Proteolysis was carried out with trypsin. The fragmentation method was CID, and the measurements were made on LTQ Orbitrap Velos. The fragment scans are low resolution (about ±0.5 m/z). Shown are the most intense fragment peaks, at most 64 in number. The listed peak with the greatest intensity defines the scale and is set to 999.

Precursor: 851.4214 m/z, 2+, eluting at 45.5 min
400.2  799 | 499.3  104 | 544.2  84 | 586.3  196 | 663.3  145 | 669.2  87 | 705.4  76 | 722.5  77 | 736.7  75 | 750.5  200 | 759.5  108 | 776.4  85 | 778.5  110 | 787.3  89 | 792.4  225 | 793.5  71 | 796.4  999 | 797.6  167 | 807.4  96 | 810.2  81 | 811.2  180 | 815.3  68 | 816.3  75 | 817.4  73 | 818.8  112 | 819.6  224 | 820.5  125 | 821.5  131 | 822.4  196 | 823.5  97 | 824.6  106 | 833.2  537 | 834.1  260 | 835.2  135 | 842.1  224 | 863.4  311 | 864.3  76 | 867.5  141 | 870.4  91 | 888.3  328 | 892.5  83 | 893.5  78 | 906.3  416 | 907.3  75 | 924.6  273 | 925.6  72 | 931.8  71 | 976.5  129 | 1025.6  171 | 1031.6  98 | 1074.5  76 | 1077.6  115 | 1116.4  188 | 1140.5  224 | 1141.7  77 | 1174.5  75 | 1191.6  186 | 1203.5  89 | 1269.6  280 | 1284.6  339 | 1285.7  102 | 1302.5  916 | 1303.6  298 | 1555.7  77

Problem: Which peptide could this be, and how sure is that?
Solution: GM(ox)EVEDTGAPISVPVGK [99%]

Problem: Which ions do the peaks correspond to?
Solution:
mz,ion
796.4,y8
1302.5,b13
400.2,y4
906.3,b9
1284.6,b13-H2O
888.3,b9-H2O
1303.6,b13+i
1269.6,y13
924.6,y10
1140.5,y12
586.3,y6
1116.4,b11
1025.6,y11
797.6,y8+i
867.5,y9
778.5,y8-H2O
499.3,y5
1285.7,b13-H2O+i
1203.5,b12
544.2,b5-H2O
1141.7,y12+i
1555.7,b16
907.3,b9+i
925.6,y10+i